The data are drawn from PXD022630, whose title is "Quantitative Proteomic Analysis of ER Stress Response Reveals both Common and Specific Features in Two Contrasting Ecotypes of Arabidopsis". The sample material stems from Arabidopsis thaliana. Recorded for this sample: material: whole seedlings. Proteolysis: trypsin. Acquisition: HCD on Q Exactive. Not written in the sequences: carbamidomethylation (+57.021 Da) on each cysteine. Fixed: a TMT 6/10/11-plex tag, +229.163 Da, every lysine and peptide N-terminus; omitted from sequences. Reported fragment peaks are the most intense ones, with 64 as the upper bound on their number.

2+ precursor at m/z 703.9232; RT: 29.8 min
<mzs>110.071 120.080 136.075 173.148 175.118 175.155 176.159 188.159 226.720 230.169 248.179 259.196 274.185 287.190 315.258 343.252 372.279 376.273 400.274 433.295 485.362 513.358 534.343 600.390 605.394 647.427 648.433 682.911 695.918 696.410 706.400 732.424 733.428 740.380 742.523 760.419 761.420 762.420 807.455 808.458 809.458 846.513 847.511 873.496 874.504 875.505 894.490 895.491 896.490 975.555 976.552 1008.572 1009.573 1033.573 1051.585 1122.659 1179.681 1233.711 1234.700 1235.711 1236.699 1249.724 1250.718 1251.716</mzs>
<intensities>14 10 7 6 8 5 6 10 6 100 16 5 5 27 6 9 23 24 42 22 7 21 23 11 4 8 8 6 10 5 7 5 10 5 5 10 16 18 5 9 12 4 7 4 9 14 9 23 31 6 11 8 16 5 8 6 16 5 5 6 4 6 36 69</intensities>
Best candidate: GLISCITGK [0.99]
Mods: only the fixed ones; Molecular formula: C56[13C]8H113N13[15N]2O17S; Error: -3.6 ppm; Backbone bonds with an ion: 8 of 8; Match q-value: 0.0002; Residues whose order the peaks leave open: none
Assigned peaks: tag ion 230.17, a(1) 259.20, b(1) 287.19, a(2) 372.28, y(1) 376.27, b(2) 400.27, y(2) 433.30, a(3) 485.36, b(3) 513.36, y(3) 534.34, b(4) 600.39, y(4) 647.43, a(5) 732.42, b(5) 760.42, y(5) 807.46, b(6) 873.50, y(6) 894.49